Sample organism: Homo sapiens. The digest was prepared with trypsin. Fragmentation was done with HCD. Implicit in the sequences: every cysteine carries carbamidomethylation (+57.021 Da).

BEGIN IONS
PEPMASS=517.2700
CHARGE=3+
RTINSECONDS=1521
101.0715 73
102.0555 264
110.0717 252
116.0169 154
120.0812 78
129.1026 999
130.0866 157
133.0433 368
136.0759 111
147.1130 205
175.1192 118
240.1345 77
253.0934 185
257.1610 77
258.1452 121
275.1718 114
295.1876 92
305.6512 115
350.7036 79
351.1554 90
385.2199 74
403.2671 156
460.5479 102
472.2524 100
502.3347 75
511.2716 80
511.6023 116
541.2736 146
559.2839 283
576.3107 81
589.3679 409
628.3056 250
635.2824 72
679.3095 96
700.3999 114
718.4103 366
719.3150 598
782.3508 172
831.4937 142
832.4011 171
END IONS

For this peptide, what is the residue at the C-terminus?
K, lysine.

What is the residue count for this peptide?
It contains 13 residues.

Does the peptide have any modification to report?
Modifications to report: none.

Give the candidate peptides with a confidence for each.
RLDSSCLESVKQK, probability 99%

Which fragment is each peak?
147.1130 is y1; 275.1718 is y2; 403.2671 is y3; 502.3347 is y4; 589.3679 is y5; 295.1876 is y5++; 718.4103 is y6; 831.4937 is y7; 385.2199 is b3; 472.2524 is b4; 559.2839 is b5; 719.3150 is b6; 832.4011 is b7; 129.1026 is y1-H2O; 130.0866 is y1-NH3; 257.1610 is y2-H2O; 258.1452 is y2-NH3; 700.3999 is y6-H2O; 350.7036 is y6-H2O++; 541.2736 is b5-H2O; 351.1554 is b6-H2O++; 511.2716 is p-H2O+++; 511.6023 is p-NH3+++; 101.0715 is imm(Q); 102.0555 is imm(E); 133.0433 is imm(C(cam))

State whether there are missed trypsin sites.
The chain stayed uncut after R1 and K11, which makes 2.

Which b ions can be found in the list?
b3, b4, b5, b6 and b7.

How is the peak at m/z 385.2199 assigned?
Ion b3 is the peak at m/z 385.2199: the first 3 residues (RLD), charge 1+.

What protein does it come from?
Denticleless protein homolog (DTL, Q9NZJ0), residues 554 to 566.